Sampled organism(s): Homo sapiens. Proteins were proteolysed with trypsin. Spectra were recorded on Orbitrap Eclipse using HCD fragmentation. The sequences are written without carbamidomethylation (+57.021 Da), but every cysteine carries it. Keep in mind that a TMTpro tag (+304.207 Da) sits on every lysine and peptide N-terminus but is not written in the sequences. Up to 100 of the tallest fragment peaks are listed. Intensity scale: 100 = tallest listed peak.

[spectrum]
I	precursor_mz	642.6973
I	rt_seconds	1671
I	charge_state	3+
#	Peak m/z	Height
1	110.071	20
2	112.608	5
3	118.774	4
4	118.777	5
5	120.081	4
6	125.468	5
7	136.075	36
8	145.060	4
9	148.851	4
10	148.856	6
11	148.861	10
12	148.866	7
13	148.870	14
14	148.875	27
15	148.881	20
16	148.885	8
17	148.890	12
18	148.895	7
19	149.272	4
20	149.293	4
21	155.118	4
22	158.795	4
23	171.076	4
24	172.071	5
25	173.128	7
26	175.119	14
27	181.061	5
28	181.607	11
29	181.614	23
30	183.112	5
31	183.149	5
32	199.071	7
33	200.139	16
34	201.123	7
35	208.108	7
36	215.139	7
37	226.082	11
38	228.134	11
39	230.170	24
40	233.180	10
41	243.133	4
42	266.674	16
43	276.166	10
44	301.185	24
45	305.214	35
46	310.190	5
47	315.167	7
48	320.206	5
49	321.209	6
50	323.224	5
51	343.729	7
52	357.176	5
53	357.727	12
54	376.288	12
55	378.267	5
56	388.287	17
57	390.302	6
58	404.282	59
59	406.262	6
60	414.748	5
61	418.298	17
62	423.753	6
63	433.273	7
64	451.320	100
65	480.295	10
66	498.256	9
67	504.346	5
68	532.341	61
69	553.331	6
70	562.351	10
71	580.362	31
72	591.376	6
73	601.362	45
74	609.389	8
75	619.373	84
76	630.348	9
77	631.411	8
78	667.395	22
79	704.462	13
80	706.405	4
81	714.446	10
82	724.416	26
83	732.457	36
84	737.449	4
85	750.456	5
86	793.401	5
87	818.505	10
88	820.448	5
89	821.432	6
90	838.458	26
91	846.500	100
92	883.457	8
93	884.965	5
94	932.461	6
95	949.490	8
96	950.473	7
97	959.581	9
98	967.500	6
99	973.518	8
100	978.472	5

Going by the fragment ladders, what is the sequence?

The precursor is at m/z 642.6973, its charge is 3+, and its neutral mass is 1925.070 Da.

y ions, from the C-terminus, starting at water plus a proton (19.018):
y1 451.320: +432.302 = K(+304.21)
y2 580.362: +129.042 = E
y3 667.395: +87.033 = S
y4 724.416: +57.021 = G
y5 838.458: +114.042 = N
y6 967.500: +129.042 = E
How far from the last y ion to MH+? 958.58 = a gap that this step does not resolve

We read the b series from the N-terminus, starting from a proton (1.007):
b1 404.282: +403.275 = V with the terminal +304.21
b2 532.341: +128.059 = Q
b3 619.373: +87.032 = S
b4 732.457: +113.084 = L/I
b5 846.500: +114.043 = N
b6 959.581: +113.081 = L/I

Result: VQSLNIENGSEK, 1925.072 Da (calculated). Caveat: nothing in these steps tells L from I.

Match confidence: secure, 99%
Ions assigned: y1 (451.320); y2 (580.362); y3 (667.395); y4 (724.416); y5 (838.458); y6 (967.500); b1 (404.282); b2 (532.341); b3 (619.373); b4 (732.457); b5 (846.500); b6 (959.581); y2-H2O (562.351); y4-H2O (706.405); y5-H2O (820.448); y5-NH3 (821.432); y6-H2O (949.490); y6-NH3 (950.473); b3-H2O (601.362); b4-H2O (714.446); a1 (376.288); a2 (504.346); a3 (591.376); a4 (704.462); a5 (818.505); GS internal (145.060); NG internal (172.071); SL-CO internal (173.128); SL-H2O internal (183.112); LN-CO internal (200.139); SL internal (201.123); IE-CO internal (215.139); LN internal (228.134); IE internal (243.133); SLN internal (315.167); NIE internal (357.176); intact tag (305.214)